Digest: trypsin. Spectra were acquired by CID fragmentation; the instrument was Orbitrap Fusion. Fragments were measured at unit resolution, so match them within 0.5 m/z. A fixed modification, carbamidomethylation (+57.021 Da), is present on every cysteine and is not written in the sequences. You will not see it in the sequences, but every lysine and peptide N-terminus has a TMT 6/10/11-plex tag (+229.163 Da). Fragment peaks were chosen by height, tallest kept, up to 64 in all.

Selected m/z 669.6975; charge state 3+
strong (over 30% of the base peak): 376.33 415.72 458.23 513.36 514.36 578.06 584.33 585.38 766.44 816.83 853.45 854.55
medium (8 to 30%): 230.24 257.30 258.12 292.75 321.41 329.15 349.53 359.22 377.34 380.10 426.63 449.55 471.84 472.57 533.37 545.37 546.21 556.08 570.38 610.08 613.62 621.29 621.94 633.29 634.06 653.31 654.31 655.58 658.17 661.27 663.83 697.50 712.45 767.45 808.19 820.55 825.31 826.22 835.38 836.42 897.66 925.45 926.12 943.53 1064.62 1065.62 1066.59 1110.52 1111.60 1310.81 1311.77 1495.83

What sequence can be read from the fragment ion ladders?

The 3+ precursor ion, m/z 669.6975, has neutral mass 2006.071 Da.

The y ions, taken from the C-terminus, build up from water plus a proton (19.018):
y1 376.33: +357.31 = K(+229.16)
y2 513.36: +137.03 = H
y3 584.33: +70.97 = A
y4 697.50: +113.17 = L/I
y6 897.66: +200.16 = a mass that would fit A + E, or L/I + S, or T + V
Mass difference, last y ion to MH+: 1109.42 = residues left unassigned

b-ion series, N-terminus onward, starting at 1.007 (a proton):
b1 359.22: +358.21 = E with the terminal +229.16
b3 653.31: +294.09 = a mass that would fit F + F, or F + M(+15.99), or M + Y, or M(+15.99) + M(+15.99)
b4 766.44: +113.13 = L/I
b5 853.45: +87.01 = S
b7 1110.52: +257.07 = a mass that would fit A + W, or C(+57.02) + P, or E + Q, or R + T

Sequence with mass gaps: E<294.09>LS<257.07><200.16>LAHK. L is written for L/I.

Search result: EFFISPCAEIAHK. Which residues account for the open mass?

294.09 Da is FF, whose residues add up to 294.137.
257.07 Da is PC[Carbamidomethyl], whose residues add up to 257.083.
200.16 Da is AE, whose residues add up to 200.080.
Peptide mass: 2006.070 Da (calculated).

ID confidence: 99%
Peak labels: y2++ (257.30), y3++ (292.75), b1 (359.22), y1 (376.33), y1 M+1 (377.34), y6++ (449.55), y2 (513.36), y2 M+1 (514.36), b7++ (556.08), y8++ (578.06), y3 (584.33), y3 M+1 (585.38), y9++ (621.29), b3 (653.31), prec-H2O+++ (663.83), y4 (697.50), b10++ (712.45), b4 (766.44), b4 M+1 (767.45), b12++ (816.83), b5-H2O (835.38), b5-H2O M+1 (836.42), b5 (853.45), b5 M+1 (854.55), y6 (897.66), b7 (1110.52), b7 M+1 (1111.60)